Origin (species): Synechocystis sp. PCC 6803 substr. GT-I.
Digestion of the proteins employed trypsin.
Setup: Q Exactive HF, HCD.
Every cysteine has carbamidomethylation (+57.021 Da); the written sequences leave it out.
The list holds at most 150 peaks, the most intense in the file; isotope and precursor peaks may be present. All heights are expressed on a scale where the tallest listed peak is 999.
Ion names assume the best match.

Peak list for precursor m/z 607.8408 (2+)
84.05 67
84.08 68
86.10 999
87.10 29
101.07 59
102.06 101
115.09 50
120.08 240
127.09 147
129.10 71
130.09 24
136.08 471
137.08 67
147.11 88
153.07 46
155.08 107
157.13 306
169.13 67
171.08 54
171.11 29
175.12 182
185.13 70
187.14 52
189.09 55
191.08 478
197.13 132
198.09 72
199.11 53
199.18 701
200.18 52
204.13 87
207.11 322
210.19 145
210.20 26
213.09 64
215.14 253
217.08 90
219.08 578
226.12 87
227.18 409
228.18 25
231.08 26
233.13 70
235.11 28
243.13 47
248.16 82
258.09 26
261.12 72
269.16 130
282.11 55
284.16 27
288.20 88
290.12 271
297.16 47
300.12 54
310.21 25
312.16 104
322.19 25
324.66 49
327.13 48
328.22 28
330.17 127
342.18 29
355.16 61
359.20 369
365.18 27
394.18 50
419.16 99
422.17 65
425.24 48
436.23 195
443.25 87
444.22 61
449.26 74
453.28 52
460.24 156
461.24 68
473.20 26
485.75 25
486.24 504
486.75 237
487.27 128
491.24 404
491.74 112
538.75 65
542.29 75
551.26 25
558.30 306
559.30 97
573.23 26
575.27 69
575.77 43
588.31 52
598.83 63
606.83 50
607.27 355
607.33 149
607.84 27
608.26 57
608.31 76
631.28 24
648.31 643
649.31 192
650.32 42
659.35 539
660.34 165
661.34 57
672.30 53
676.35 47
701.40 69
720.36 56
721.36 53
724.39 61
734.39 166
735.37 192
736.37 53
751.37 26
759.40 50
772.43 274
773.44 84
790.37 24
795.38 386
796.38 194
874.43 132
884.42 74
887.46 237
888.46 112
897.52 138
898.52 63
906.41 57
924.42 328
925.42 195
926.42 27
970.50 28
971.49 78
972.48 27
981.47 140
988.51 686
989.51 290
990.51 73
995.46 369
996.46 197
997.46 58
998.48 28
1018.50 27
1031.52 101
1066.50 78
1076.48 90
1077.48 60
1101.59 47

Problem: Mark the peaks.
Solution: 84.05 [immonium Q-NH3], 86.10 [immonium L/I], 87.10 [immonium L/I isotope], 101.07 [immonium Q], 175.12 [y1], 199.18 [a2], 200.18 [a2 isotope], 227.18 [b2], 228.18 [b2 isotope], 297.16 [int(AQP)], 310.21 [b3-H2O], 312.16 [int(LTD-H2O)], 328.22 [b3], 330.17 [int(LTD)], 342.18 [y3-NH3], 359.20 [y3], 425.24 [b4-H2O], 443.25 [b4], 485.75 [y9-H2O^2], 486.24 [y9-NH3^2], 486.75 [y9-NH3^2 isotope], 487.27 [y4], 542.29 [y10-H2O^2], 558.30 [y5], 559.30 [y5 isotope], 598.83 [precursor-H2O^2], 607.84 [precursor^2], 659.35 [y6], 772.43 [y7], 773.44 [y7 isotope], 887.46 [y8], 888.46 [y8 isotope], 970.50 [y9-H2O], 971.49 [y9-NH3], 972.48 [y9-NH3 isotope], 988.51 [y9], 989.51 [y9 isotope], 990.51 [y9 2nd isotope], 1101.59 [y10]

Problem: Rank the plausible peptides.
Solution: LLTDLTAQPSR
Match probability: 99%
Lower-ranked matches: none found

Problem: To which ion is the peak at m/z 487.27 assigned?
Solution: m/z 487.27 is due to y4, that is, the last 4 residues (QPSR), charge 1+.